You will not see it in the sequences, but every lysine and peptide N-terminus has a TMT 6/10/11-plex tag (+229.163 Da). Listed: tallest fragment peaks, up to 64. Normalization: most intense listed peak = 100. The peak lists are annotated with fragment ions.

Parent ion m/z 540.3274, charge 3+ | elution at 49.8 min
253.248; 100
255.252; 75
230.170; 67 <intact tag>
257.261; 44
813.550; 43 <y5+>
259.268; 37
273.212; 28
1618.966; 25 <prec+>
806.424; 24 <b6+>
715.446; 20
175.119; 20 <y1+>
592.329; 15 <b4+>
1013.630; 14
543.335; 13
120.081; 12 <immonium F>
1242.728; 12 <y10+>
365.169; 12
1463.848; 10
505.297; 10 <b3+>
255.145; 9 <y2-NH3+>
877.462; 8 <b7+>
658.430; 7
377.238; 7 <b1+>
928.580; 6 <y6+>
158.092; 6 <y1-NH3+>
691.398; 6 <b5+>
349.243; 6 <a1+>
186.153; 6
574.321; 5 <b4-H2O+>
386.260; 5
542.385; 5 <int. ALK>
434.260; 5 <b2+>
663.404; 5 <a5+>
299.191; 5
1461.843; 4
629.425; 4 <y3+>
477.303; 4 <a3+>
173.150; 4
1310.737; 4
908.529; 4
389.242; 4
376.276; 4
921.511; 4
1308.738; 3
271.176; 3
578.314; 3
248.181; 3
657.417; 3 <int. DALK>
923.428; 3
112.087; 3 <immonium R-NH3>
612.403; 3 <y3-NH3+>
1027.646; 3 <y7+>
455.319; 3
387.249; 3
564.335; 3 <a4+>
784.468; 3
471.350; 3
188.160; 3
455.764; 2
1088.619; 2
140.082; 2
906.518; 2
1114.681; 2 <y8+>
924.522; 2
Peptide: FGASVDALKPR 99%
Mods: only the fixed ones
Molecular formula: C68[13C]8H125N17[15N]2O19
Calculated monoisotopic mass: 1617.9608 Da
Share of listed intensity explained: 42%
Bonds covered: 9 of 10
Species: Pisum sativum
Observed mass: 1617.960 Da
Order not shown by the fragments: K9-P10

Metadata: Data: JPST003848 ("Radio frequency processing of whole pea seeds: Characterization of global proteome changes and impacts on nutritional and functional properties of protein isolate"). Taxon: Lathyrus oleraceus subsp. oleraceus. Recorded for this sample: material: seed protein isolate. Protein digestion was performed with trypsin. The instrument was Q Exactive.